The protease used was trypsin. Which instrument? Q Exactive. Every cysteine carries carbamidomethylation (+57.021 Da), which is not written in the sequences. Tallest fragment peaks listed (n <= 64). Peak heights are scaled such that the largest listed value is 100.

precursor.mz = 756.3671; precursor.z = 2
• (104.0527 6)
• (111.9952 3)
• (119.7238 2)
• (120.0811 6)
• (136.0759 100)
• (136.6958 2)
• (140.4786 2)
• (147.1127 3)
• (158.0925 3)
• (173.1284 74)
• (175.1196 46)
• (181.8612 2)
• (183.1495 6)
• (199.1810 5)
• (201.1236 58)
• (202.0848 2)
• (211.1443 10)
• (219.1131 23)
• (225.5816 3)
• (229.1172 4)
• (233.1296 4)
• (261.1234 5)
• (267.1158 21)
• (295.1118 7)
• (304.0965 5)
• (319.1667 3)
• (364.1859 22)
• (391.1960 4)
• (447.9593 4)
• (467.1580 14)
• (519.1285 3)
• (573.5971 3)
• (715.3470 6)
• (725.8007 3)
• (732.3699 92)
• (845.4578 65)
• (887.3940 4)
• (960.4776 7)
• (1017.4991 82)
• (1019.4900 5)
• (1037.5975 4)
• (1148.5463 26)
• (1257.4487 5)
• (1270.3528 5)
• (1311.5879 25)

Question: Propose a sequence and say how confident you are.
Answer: SIYMGDIPLMTDR, high, 99%

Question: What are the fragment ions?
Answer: 175.1196 (y1), 391.1960 (y3), 732.3699 (y6), 845.4578 (y7), 960.4776 (y8), 1017.4991 (y9), 1148.5463 (y10), 1311.5879 (y11), 201.1236 (b2), 364.1859 (b3), 158.0925 (y1-17), 715.3470 (y6-17), 173.1284 (a2), 183.1495 (int IP-28), 211.1443 (int IP), 229.1172 (int DI), 267.1158 (int YM-28), 295.1118 (int YM), 304.0965 (int MGD), 467.1580 (int YMGD), 104.0527 (M immonium), 136.0759 (Y immonium)

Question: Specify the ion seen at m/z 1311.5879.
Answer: mz=1311.5879; ion=y11; description=the last 11 residues (YMGDIPLMTDR), charge 1+

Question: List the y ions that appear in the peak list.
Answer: y1, y3, y6, y7, y8, y9, y10 and y11.